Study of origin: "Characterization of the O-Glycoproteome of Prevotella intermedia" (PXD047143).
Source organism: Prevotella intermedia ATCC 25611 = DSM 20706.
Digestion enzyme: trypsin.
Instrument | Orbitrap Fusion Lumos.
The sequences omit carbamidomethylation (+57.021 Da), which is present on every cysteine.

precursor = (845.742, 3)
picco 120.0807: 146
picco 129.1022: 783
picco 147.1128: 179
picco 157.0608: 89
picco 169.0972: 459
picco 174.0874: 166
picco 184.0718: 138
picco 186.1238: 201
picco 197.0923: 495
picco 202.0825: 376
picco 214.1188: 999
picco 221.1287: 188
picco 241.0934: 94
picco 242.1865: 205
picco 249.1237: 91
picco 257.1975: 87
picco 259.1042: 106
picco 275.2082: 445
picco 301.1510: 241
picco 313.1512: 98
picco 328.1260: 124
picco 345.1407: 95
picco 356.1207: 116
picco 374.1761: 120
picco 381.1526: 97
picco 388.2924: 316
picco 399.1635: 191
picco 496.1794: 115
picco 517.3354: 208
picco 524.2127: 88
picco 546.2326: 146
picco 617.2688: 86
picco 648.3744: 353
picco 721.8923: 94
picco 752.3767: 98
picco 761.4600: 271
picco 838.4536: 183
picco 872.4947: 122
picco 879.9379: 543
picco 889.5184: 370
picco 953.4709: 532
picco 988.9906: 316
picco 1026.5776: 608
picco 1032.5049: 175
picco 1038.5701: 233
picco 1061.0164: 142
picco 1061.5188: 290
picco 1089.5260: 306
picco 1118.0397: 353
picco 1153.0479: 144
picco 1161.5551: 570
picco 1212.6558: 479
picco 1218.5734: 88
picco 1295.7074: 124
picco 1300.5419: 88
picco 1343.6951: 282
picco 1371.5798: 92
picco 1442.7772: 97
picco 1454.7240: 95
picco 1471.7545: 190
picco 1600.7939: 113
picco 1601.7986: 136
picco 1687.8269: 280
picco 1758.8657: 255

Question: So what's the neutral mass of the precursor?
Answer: With 1.00728 as the proton mass, (m/z − 1.00728) × 3 = 2534.204 Da.

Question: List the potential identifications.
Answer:
  VNSGGGSAFASEQMWHQIMELKK	0.99

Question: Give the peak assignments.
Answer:
m/z 147.1128: y1
m/z 275.2082: y2
m/z 388.2924: y3
m/z 517.3354: y4
m/z 648.3744: y5
m/z 761.4600: y6
m/z 889.5184: y7
m/z 1026.5776: y8
m/z 1212.6558: y9
m/z 1343.6951: y10
m/z 1471.7545: y11
m/z 1600.7939: y12
m/z 1687.8269: y13
m/z 1758.8657: y14
m/z 879.9379: y14++
m/z 953.4709: y15++
m/z 988.9906: y16++
m/z 1032.5049: y17++
m/z 1061.0164: y18++
m/z 1089.5260: y19++
m/z 1118.0397: y20++
m/z 1161.5551: y21++
m/z 1218.5734: y22++
m/z 214.1188: b2
m/z 301.1510: b3
m/z 129.1022: y1-H2O
m/z 257.1975: y2-H2O
m/z 872.4947: y7-NH3
m/z 1454.7240: y11-NH3
m/z 1153.0479: y21-NH3++
m/z 197.0923: b2-NH3
m/z 186.1238: a2
m/z 174.0874: internal-NS-CO
m/z 184.0718: internal-NS-H2O
m/z 202.0825: internal-NS
m/z 241.0934: internal-NSG-H2O
m/z 242.1865: internal-LK
m/z 259.1042: internal-NSG
m/z 345.1407: internal-SEQ
m/z 374.1761: internal-IME
m/z 120.0807: F immonium
m/z 1061.5188: y18++ M+1
m/z 1601.7986: y12 M+1
Probably co-isolated: TFFGSLSITNHLTPR [z=2] - b2 249.1237, y7 838.4536, y9 1038.5701, y12 1295.7074, y13 1442.7772